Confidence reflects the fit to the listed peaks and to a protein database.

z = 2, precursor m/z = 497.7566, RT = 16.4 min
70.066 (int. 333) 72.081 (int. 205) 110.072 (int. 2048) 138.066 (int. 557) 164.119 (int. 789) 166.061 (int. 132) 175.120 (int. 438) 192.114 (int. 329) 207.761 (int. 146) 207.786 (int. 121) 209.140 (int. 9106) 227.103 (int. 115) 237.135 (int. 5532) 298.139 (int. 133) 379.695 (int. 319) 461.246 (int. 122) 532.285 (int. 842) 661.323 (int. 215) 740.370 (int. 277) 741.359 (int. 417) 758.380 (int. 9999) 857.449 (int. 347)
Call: HVPEAASQR, 85%; anything else, 15%
Elemental formula: C41H67N15O14 | Precursor mass error: -0.5 ppm | Share of listed intensity explained: 94% | Cleavages seen: 6 of 8 | Order taken from the database: A6-Q8
Peak annotations:
758.380 y7
209.140 a2
237.135 b2
110.072 imm. H
532.285 y5
175.120 y1
741.359 y7-NH3
857.449 y8
70.066 imm. P
379.695 y7++
740.370 y7-H2O
661.323 y6
72.081 imm. V
298.139 PEA internal
461.246 y4
227.103 PE internal

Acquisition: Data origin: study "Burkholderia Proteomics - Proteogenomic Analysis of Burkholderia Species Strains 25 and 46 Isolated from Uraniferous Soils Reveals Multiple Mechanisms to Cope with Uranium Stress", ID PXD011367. The sample was obtained from Burkholderia sp. H5.7(2011). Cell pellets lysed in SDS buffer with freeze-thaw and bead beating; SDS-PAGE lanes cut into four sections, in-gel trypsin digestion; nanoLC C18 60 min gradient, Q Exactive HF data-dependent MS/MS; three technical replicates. Recorded for this sample: strain: SRS-46; genome: SAMN08567954; material: cells; treatment: untreated (no uranium); dose: 0 µM uranium; time: 1 day; medium: 4 M medium with 0.04% yeast extract. Digestion was done with trypsin.